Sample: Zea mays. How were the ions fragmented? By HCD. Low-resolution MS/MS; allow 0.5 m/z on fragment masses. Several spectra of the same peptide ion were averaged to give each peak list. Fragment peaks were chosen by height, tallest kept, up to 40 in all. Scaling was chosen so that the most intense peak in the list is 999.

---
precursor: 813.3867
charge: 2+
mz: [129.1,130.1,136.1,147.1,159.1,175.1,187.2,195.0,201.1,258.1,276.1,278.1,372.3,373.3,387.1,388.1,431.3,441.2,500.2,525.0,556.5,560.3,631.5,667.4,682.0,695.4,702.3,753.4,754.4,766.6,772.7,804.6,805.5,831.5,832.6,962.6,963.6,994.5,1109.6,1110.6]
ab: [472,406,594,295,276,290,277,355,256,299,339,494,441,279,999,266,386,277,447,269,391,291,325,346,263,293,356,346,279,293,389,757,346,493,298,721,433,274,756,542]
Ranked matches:
1. QM(ox)QLFMEAAEAGGVK (firm, 99%)
Mods: oxidation on M2
Chemical formula: C69H112N18O23S2
Calculated mass: 1624.7589 Da
Explained intensity: 53%
Cleavages seen: 9 of 14
Protein's organism: Zea mays
Order not shown by the fragments: Q1-M2, Q3-L4, A11-V14
Interpreted peaks: {"147.1": "y1", "431.3": "y5", "560.3": "y6", "631.5": "y7", "702.3": "y8", "831.5": "y9", "962.6": "y10", "1109.6": "y11", "276.1": "b2", "129.1": "y1-H2O", "258.1": "b2-H2O", "387.1": "b3-NH3", "500.2": "b4-NH3", "804.6": "precursor-H2O(2+)", "388.1": "b3-NH3 iso1", "832.6": "y9 iso1", "963.6": "y10 iso1", "1110.6": "y11 iso1"}